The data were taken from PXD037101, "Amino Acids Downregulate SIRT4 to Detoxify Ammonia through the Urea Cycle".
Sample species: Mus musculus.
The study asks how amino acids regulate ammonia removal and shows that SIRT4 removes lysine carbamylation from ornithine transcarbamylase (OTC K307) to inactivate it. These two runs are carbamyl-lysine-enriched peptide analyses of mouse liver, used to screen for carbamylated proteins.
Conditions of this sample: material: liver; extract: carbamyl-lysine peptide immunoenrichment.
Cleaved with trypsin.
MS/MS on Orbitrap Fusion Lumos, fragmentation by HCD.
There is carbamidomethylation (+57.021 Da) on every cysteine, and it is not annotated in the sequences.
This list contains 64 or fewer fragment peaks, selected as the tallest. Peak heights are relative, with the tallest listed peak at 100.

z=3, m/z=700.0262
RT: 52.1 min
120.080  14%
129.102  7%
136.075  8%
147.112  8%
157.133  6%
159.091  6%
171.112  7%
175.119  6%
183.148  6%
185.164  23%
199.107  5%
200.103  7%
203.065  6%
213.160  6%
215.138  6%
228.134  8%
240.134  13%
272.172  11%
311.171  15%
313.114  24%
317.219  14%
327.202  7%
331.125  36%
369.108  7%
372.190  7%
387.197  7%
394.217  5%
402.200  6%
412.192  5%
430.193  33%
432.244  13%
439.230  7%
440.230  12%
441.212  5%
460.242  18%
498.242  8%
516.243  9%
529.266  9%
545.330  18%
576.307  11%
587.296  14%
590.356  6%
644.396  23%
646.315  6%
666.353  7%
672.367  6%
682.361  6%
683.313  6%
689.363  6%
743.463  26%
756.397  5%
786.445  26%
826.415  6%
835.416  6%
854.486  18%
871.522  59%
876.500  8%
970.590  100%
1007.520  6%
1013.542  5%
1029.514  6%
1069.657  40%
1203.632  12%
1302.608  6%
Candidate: VITDPMHTPVTLFWPTDK - good
Precursor mass error: -1.8 ppm | Explained intensity: 14% | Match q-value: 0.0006 | Species: Mus musculus | Measured neutral mass: 2097.057 Da
Peak labels: 120.080 imm F; 129.102 y1-H2O; 147.112 y1; 159.091 imm W; 185.164 a2; 213.160 b2; 460.242 y4; 646.315 y5; 826.415 y14-H2O++; 835.416 y14++; 1007.520 y8; 1203.632 y10
Further peaks fit a co-eluting peptide: DSQVVQVVLDGLK, charge 2, m/z 700.39; its peaks: 203.065 b2; 317.219 y3; 331.125 b3; 430.193 b4; 432.244 y4; 545.330 y5; 644.396 y6; 743.463 y7; 871.522 y8; 970.590 y9; 1069.657 y10